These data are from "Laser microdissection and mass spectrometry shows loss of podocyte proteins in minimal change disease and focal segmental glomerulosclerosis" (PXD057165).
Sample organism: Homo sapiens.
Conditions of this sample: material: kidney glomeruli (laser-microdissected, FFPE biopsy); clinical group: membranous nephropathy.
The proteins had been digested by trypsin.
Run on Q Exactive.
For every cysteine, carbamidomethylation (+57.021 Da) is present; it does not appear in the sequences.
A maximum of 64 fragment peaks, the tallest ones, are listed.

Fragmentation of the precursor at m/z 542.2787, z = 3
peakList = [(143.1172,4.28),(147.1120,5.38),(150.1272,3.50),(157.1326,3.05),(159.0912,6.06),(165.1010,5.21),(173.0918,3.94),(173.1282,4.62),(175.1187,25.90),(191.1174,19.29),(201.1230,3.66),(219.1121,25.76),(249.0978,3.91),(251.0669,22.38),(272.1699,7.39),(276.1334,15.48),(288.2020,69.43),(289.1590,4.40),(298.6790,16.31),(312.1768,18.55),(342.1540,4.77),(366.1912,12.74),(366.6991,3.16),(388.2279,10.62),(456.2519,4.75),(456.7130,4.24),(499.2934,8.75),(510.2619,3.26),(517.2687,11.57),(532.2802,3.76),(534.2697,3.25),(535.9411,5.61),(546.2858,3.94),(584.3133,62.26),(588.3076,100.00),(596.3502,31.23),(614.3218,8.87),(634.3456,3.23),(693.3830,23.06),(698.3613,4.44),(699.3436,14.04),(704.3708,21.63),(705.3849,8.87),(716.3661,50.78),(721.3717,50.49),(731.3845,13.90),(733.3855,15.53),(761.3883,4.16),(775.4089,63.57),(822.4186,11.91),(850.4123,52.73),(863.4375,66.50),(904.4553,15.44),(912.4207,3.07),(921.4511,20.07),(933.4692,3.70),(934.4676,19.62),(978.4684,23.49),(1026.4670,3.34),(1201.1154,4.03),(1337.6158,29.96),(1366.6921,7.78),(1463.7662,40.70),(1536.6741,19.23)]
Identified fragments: y2+ = 288.2020; y7+ = 775.4089; b5+ = 584.3133; b7+ = 850.4123; b6+ = 721.3717; b12+ = 1337.6158; y1+ = 175.1187; b9+ = 978.4684; y6+ = 704.3708; b8+ = 921.4511; y8+ = 904.4553; a7+ = 822.4186; b4+ = 456.2519; b10++ = 546.2858; y4+ = 534.2697
Candidate: DRLAQHEAGLMDLR
How sure: confident
Modified residues: none | Elemental formula: C67H113N23O22S | Theoretical neutral mass: 1623.8151 Da | Mass error: -0.5 ppm | Share of listed intensity explained: 40% | Backbone bonds with an ion: 9 of 13 | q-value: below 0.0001 | Protein: Laminin subunit alpha-5 (LAMA5, O15230) | Residues: 2372-2385 | Organism: Homo sapiens